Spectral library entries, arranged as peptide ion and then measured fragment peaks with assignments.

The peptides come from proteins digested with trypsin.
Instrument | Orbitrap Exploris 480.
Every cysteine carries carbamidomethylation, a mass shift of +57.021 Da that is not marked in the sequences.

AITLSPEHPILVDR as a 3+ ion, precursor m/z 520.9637
110.071	171	H immonium
120.081	83	?
129.102	74	?
147.076	57	?
147.113	48	?
157.133	500	a2
175.119	156	y1
185.128	168	b2
187.108	213	internal VD-CO
187.144	210	internal IT-CO
208.076	34	?
215.103	40	internal VD
215.139	112	internal IT
227.103	35	internal PE
230.077	127	?
260.197	41	?
267.109	37	internal EH
268.166	43	b3-H2O
286.177	58	b3
298.140	36	?
339.185	57	?
361.244	63	?
364.162	70	internal PEH
389.214	29	y3
423.199	52	?
451.193	63	internal SPEH
460.313	46	?
483.293	35	?
495.329	37	?
502.298	79	y4
513.250	37	?
533.246	73	?
546.305	57	?
565.309	88	?
573.397	92	?
594.397	195	?
604.283	106	?
610.302	148	?
615.384	61	y5
659.291	94	?
668.397	36	?
684.429	66	?
701.455	113	?
712.375	65	?
712.436	999	y6
781.483	31	?
809.395	82	?
811.351	66	?
814.539	64	?
826.420	295	?
828.379	31	?
831.482	62	y7-H2O
837.390	36	?
849.494	423	y7
855.404	53	?
936.464	29	?
978.535	113	y8
988.521	71	?
1075.587	763	y9
1144.615	52	y10-H2O
1162.622	749	y10
1275.702	45	y11
1358.739	37	y12-H2O
1376.752	214	y12
P(correct): 0.99